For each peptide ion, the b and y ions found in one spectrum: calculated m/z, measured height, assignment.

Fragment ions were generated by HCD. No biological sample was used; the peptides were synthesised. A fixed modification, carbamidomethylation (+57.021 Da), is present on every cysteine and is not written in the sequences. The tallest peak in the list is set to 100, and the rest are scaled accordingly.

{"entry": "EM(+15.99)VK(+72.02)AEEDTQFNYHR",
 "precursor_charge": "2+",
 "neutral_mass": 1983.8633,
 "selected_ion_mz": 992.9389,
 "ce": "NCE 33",
 "peaks": [[175.119, 48, "y1"], [277.085, 50, "b2"], [312.178, 21, "y2"], [376.154, 25, "b3"], [475.241, 21, "y3"], [576.270, 11, "b4"], [589.284, 22, "y4"], [736.353, 26, "y5"], [805.366, 10, "y12++"], [864.411, 22, "y6"], [965.459, 51, "y7"], [1080.486, 29, "y8"], [1209.528, 47, "y9"], [1338.571, 53, "y10"], [1409.608, 100, "y11"], [1609.724, 21, "y12"], [1708.792, 11, "y13"]]}

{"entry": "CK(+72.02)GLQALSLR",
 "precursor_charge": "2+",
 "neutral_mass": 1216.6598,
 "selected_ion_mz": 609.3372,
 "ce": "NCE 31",
 "peaks": [[175.119, 13, "y1"], [288.203, 4, "y2"], [344.211, 1, "y6++"], [375.235, 17, "y3"], [418.175, 25, "b3"], [465.739, 1, "b8++"], [488.319, 11, "y4"], [529.322, 3, "y9++"], [559.356, 26, "y5"], [659.318, 1, "b5"], [687.415, 35, "y6"], [800.499, 14, "y7"], [843.439, 1, "b7"], [857.520, 100, "y8"], [1057.636, 6, "y9"]]}

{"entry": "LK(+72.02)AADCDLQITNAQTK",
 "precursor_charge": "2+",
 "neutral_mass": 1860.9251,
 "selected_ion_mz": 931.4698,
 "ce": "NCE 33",
 "peaks": [[147.113, 9, "y1"], [248.160, 14, "y2"], [314.207, 100, "b2"], [376.219, 9, "y3"], [385.245, 73, "b3"], [447.256, 18, "y4"], [456.282, 10, "b4"], [561.299, 28, "y5"], [571.309, 15, "b5"], [662.347, 72, "y6"], [775.431, 33, "y7"], [903.489, 26, "y8"], [1016.573, 13, "y9"], [1131.600, 13, "y10"], [1291.631, 7, "y11"]]}

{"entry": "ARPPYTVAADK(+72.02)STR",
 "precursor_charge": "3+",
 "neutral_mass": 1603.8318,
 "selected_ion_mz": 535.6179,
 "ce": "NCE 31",
 "peaks": [[175.119, 33, "y1"], [211.629, 6, "b4++"], [228.146, 13, "b2"], [276.167, 11, "y2"], [282.161, 8, "y4++"], [325.198, 5, "b3"], [339.674, 10, "y5++"], [343.685, 20, "b6++"], [363.199, 33, "y3"], [375.193, 5, "y6++"], [393.219, 13, "b7++"], [410.712, 6, "y7++"], [428.737, 15, "b8++"], [460.246, 6, "y8++"], [464.256, 10, "b9++"], [563.315, 33, "y4"], [585.314, 31, "b5"], [621.828, 2, "b11++"], [665.344, 3, "b12++"], [678.342, 77, "y5"], [686.362, 48, "b6"], [749.379, 78, "y6"], [785.430, 30, "b7"], [820.416, 100, "y7"], [856.468, 10, "b8"], [919.484, 14, "y8"], [927.505, 5, "b9"], [1020.532, 3, "y9"], [1042.532, 2, "b10"], [1183.595, 1, "y10"], [1242.648, 1, "b11"]]}

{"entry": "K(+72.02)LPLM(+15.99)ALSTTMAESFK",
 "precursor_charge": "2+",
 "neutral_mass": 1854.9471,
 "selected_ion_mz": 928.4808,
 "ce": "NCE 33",
 "peaks": [[147.113, 18, "y1"], [294.181, 15, "y2"], [314.207, 22, "b2"], [381.213, 22, "y3"], [411.260, 11, "b3"], [510.256, 19, "y4"], [524.344, 4, "b4"], [581.293, 19, "y5"], [666.812, 7, "y12++"], [712.333, 12, "y6"], [771.881, 30, "y14++"], [813.381, 15, "y7"], [914.429, 28, "y8"], [1001.461, 100, "y9"], [1114.545, 46, "y10"], [1185.582, 61, "y11"], [1332.617, 32, "y12"], [1445.701, 13, "y13"], [1542.754, 33, "y14"]]}

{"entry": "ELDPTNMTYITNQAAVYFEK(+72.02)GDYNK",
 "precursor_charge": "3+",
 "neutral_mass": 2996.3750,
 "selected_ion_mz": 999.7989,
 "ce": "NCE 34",
 "peaks": [[147.113, 48, "y1"], [243.134, 22, "b2"], [261.156, 37, "y2"], [358.161, 14, "b3"], [424.219, 31, "y3"], [463.217, 5, "y7++"], [539.246, 22, "y4"], [596.267, 69, "y5"], [618.283, 9, "y9++"], [796.384, 61, "y6"], [801.345, 17, "b7"], [902.392, 21, "b8"], [925.426, 37, "y7"], [1065.456, 27, "b9"], [1072.495, 62, "y8"], [1178.540, 21, "b10"], [1235.558, 100, "y9"], [1279.588, 11, "b11"], [1334.626, 27, "y10"], [1405.663, 42, "y11"], [1476.701, 18, "y12"]]}

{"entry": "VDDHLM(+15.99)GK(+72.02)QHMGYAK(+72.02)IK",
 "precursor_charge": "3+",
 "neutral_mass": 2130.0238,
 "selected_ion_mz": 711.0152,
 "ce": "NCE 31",
 "peaks": [[147.113, 100, "y1"], [215.103, 27, "b2"], [234.098, 5, "b4++"], [260.197, 41, "y2"], [330.130, 2, "b3"], [376.221, 4, "y6++"], [460.313, 7, "y3"], [467.188, 36, "b4"], [510.271, 18, "y8++"], [531.350, 10, "y4"], [580.273, 52, "b5"], [625.285, 20, "b10++"], [674.358, 43, "y10++"], [727.308, 5, "b6"], [751.435, 56, "y6"], [776.387, 49, "y12++"], [800.848, 3, "b13++"], [832.929, 28, "y13++"], [836.366, 54, "b14++"], [882.475, 41, "y7"], [901.458, 10, "y14++"], [936.424, 29, "b15++"], [984.445, 6, "b8"], [1016.485, 5, "y16++"], [1019.534, 12, "y8"], [1112.504, 13, "b9"], [1147.593, 4, "y9"], [1347.709, 3, "y10"], [1437.625, 4, "b12"], [1671.725, 5, "b14"]]}

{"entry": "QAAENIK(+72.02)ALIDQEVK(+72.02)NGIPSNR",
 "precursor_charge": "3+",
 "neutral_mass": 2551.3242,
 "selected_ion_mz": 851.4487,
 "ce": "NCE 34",
 "peaks": [[175.119, 6, "y1"], [200.103, 3, "b2"], [271.140, 2, "b3"], [289.162, 2, "y2"], [376.194, 3, "y3"], [400.183, 2, "b4"], [414.217, 3, "b7++"], [449.735, 2, "b8++"], [473.247, 100, "y4"], [506.277, 1, "b9++"], [514.226, 2, "b5"], [562.819, 1, "b10++"], [586.331, 4, "y5"], [627.310, 4, "b6"], [643.352, 13, "y6"], [757.395, 17, "y7"], [771.400, 1, "y13++"], [827.426, 4, "b7"], [898.463, 8, "b8"], [898.475, 8, "b15++"], [957.511, 17, "y8"], [1011.547, 8, "b9"], [1040.550, 1, "b18++"], [1056.580, 8, "y9"], [1124.631, 2, "b10"], [1141.603, 1, "y19++"], [1185.622, 4, "y10"], [1239.658, 1, "b11"], [1313.681, 2, "y11"], [1428.708, 9, "y12"], [1496.759, 1, "b13"], [1541.792, 2, "y13"], [1595.828, 1, "b14"]]}